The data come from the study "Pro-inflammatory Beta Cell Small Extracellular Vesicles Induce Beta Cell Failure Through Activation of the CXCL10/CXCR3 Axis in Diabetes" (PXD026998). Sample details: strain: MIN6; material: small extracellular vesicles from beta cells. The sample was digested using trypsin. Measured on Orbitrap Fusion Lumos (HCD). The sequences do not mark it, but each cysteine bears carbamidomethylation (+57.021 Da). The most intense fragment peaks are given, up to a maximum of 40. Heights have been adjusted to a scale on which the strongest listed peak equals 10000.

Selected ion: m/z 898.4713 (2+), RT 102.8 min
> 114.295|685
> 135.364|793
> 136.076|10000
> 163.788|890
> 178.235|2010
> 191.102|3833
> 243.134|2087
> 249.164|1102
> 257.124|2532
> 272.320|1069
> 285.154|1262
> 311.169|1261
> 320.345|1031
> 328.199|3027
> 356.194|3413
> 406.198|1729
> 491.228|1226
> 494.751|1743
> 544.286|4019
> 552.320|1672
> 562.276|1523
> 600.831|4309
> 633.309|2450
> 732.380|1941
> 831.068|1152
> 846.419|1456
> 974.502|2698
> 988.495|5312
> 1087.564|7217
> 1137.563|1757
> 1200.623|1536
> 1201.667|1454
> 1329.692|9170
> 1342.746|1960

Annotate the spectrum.
Imm-Y	136.076
y(2)+	191.102
internal LE	243.134
internal GAGA	257.124
b(4)+	285.154
a(5)+	328.199
b(5)+	356.194
internal LEY	406.198
b(7)+	552.320
internal PVYMAA	633.309
b(9)+	846.419
b(11)+	988.495
b(12)+	1087.564
b(14)+	1329.692

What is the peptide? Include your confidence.
  VGAGAPVYMAAVLEYLTA - 0.99